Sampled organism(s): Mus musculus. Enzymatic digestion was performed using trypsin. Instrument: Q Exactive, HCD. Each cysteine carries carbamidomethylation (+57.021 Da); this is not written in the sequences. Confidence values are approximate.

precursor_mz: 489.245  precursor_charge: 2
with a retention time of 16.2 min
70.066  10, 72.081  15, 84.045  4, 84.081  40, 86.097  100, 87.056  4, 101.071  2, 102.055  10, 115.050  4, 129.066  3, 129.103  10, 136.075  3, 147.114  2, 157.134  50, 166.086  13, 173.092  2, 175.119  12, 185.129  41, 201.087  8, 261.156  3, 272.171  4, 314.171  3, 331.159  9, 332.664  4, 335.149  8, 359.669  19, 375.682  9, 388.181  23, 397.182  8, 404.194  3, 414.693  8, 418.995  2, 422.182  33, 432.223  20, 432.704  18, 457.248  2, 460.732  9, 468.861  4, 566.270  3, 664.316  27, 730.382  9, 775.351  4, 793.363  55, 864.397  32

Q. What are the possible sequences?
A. LAEK[GG]SCR
Conf.: 99%

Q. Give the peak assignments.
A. 84.045 -> imm(E-18), 86.097 -> imm(L/I), 102.055 -> imm(E), 157.134 -> a2, 173.092 -> int(AE-28), 175.119 -> y1, 185.129 -> b2, 201.087 -> int(AE), 314.171 -> b3, 332.664 -> y4^2, 335.149 -> y2, 388.181 -> y5-18^2, 397.182 -> y5^2, 422.182 -> y3, 432.704 -> y6^2, 664.316 -> y4, 775.351 -> y5-18, 793.363 -> y5, 864.397 -> y6

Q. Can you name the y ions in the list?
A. y1, y2, y3, y4, y5 and y6.

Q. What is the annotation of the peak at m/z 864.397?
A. It is y6 at m/z 864.397: the last 6 residues (AEKSCR), charge 1+.

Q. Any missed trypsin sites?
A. Zero missed sites.